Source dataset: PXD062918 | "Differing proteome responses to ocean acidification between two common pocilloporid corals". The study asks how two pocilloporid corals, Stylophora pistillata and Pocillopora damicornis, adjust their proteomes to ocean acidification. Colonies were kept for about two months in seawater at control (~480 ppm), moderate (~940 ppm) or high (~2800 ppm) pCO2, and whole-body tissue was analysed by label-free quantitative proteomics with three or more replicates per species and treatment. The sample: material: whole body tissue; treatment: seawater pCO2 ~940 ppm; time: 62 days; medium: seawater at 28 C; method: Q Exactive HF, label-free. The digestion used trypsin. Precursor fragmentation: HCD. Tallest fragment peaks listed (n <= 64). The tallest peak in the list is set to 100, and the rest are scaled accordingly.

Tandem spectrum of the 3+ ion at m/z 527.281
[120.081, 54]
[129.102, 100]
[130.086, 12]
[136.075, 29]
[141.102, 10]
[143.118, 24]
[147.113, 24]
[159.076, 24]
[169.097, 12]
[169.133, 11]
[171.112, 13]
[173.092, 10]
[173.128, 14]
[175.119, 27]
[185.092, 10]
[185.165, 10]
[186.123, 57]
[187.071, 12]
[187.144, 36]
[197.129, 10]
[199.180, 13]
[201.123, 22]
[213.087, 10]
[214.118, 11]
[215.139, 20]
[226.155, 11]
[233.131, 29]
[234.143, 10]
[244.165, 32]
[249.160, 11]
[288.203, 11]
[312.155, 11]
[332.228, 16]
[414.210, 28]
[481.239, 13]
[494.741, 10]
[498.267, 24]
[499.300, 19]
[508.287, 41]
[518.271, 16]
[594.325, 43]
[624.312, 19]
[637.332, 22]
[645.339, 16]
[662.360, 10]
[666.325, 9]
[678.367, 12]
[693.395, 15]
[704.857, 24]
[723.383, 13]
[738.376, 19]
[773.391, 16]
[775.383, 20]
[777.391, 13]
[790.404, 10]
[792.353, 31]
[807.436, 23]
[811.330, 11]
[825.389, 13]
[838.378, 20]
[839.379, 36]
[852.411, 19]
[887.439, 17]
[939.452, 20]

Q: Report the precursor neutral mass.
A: 1578.821 Da, from (m/z − 1.00728) × 3.

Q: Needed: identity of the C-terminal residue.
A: K, lysine.

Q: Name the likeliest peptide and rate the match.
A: KPTGNFQNVFDGKK
Confidence: 0.99

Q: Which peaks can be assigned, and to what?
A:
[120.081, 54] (imm F)
[129.102, 100] (y1-H2O)
[130.086, 12] (y1-NH3)
[136.075, 29] (?)
[141.102, 10] (?)
[143.118, 24] (?)
[147.113, 24] (y1)
[159.076, 24] (?)
[169.097, 12] (?)
[169.133, 11] (?)
[171.112, 13] (?)
[173.092, 10] (?)
[173.128, 14] (?)
[175.119, 27] (?)
[185.092, 10] (?)
[185.165, 10] (?)
[186.123, 57] (?)
[187.071, 12] (?)
[187.144, 36] (?)
[197.129, 10] (?)
[199.180, 13] (?)
[201.123, 22] (?)
[213.087, 10] (?)
[214.118, 11] (?)
[215.139, 20] (?)
[226.155, 11] (b2)
[233.131, 29] (?)
[234.143, 10] (?)
[244.165, 32] (?)
[249.160, 11] (?)
[288.203, 11] (?)
[312.155, 11] (?)
[332.228, 16] (y3)
[414.210, 28] (?)
[481.239, 13] (b5-NH3)
[494.741, 10] (?)
[498.267, 24] (b5)
[499.300, 19] (?)
[508.287, 41] (?)
[518.271, 16] (?)
[594.325, 43] (y5)
[624.312, 19] (?)
[637.332, 22] (?)
[645.339, 16] (b6)
[662.360, 10] (?)
[666.325, 9] (?)
[678.367, 12] (?)
[693.395, 15] (y6)
[704.857, 24] (?)
[723.383, 13] (?)
[738.376, 19] (?)
[773.391, 16] (b7)
[775.383, 20] (?)
[777.391, 13] (?)
[790.404, 10] (y7-NH3)
[792.353, 31] (?)
[807.436, 23] (y7)
[811.330, 11] (?)
[825.389, 13] (?)
[838.378, 20] (?)
[839.379, 36] (?)
[852.411, 19] (?)
[887.439, 17] (b8)
[939.452, 20] (?)

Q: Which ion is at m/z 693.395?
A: It is y6 at m/z 693.395: the last 6 residues (VFDGKK), charge 1+.